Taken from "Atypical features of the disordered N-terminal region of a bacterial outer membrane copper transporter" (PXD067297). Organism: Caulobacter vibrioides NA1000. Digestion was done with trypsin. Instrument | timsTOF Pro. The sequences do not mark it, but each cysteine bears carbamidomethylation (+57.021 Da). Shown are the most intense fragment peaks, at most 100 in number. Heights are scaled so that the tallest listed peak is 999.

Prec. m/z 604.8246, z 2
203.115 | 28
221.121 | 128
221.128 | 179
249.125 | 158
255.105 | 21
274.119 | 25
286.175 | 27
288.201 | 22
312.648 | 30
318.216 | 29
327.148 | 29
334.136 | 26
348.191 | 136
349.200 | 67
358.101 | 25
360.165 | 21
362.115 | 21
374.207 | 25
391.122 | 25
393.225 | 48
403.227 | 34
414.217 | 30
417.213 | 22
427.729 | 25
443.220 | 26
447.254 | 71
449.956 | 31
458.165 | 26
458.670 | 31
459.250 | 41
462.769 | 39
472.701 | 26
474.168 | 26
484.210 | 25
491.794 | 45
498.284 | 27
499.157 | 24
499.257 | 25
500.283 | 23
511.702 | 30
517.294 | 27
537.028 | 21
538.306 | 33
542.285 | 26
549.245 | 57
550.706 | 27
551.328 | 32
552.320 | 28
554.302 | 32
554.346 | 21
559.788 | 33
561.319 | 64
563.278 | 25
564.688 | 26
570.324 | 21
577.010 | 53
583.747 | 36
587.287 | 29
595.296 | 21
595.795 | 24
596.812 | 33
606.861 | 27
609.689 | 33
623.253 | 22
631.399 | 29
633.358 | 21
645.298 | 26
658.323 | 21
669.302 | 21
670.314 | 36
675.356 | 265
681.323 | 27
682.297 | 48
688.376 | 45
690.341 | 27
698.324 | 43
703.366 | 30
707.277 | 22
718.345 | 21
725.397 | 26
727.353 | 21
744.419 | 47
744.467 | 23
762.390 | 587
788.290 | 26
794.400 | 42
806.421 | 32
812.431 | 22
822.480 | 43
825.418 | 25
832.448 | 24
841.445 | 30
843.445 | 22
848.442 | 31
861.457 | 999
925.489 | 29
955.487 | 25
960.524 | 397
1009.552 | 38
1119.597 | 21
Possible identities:
  TFVVSNSWIR (firm)
Formula: C56H85N15O15
Calculated mass: 1207.6350 Da
Precursor error: -0.3 ppm
Matched intensity: 54%
Cleavages seen: 7 of 9
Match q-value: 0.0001
Observed mass: 1207.635 Da
Order not fixed by the main ion series: S7-W8, I9-R10
Ions assigned: 288.20 [y2], 561.32 [y4], 675.36 [y5], 762.39 [y6], 861.46 [y7], 960.52 [y8], 554.30 [y9 2+], 249.13 [b2], 348.19 [b3], 447.25 [b4], 658.32 [y5-NH3], 843.45 [y7-H2O], 718.35 [b7-NH3], 221.13 [a2], 274.12 [internal SW], 286.18 [internal VVS]